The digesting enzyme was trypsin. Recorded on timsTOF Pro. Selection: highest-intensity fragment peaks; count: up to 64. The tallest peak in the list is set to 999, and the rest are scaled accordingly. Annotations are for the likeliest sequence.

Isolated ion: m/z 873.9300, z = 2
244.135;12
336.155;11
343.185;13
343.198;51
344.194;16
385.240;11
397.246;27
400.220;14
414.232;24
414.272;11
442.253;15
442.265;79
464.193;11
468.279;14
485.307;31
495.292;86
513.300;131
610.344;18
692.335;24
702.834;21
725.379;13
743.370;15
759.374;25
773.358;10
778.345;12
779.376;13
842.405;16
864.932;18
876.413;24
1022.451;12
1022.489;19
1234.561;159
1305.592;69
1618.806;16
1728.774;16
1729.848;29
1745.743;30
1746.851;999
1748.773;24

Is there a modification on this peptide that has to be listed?
Yes: deamidation on N8.

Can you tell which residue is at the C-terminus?
Residue: arginine (R).

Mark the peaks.
343.198 [b4] | 385.240 [TLVA internal] | 414.272 [a5] | 442.265 [b5] | 485.307 [a6] | 495.292 [b6-H2O] | 513.300 [b6] | 610.344 [b7] | 692.335 [y6] | 702.834 [y13 2+] | 725.379 [b8] | 759.374 [y14 2+] | 779.376 [y7] | 864.932 [parent-H2O 2+] | 1022.489 [y9] | 1234.561 [y11] | 1305.592 [y12] | 1618.806 [y15] | 1746.851 [parent]

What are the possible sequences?
AGTLVAPN[Deamidated]GWSPEHGPR (prob. 98%)